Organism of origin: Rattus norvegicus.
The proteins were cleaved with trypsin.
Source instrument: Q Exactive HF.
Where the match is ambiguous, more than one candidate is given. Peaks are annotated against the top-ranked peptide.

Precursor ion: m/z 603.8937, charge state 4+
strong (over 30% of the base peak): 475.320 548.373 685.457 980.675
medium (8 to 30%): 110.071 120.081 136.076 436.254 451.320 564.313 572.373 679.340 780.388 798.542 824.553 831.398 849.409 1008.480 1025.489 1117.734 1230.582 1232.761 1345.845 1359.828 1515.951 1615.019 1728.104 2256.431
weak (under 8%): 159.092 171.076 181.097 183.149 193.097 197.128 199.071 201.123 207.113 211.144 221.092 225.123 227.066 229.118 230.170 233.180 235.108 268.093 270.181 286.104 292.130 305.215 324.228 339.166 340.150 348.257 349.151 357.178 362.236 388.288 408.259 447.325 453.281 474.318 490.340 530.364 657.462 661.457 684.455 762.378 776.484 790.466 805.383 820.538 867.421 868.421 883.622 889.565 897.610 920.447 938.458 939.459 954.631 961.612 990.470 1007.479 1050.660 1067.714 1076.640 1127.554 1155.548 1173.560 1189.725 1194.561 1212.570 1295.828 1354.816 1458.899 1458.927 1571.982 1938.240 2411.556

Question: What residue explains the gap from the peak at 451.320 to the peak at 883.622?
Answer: The residue matching the gap of 432.302 is lysine (K) with a TMTpro tag, residue mass 432.302.

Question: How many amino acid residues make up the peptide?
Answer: It contains 14 residues.

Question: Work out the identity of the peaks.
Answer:
451.320  y1+
883.622  y2+
980.675  y3+
1117.734  y4+
1232.761  y5+
1345.845  y6+
1458.927  y7+
1515.951  y8+
1615.019  y9+
1728.104  y10+
1938.240  y12+
362.236  b1+
475.320  b2+
572.373  b3+
685.457  b4+
798.542  b5+
897.610  b6+
954.631  b7+
1067.714  b8+
1295.828  b10+
447.325  a2+
657.462  a4+
270.181  internal LVG
324.228  internal IPI
110.071  immonium H
305.215  whole tag

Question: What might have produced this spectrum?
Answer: [+304.2071]-GIPILVGLLDHPK[+304.2071]K[+304.2071]
How sure: 0.99
Close rivals: none close

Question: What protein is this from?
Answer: Catenin delta 1 (Ctnnd1, A0ABK0LIE1), residues 409 to 422.

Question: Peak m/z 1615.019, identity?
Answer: The peak at m/z 1615.019 is assigned to y9+, which represents the last 9 residues (VGLLDHPKK), charge 1+.

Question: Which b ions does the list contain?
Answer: b1, b2, b3, b4, b5, b6, b7, b8 and b10.

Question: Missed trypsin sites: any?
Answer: Cleavage was missed after K13, for a total of 1.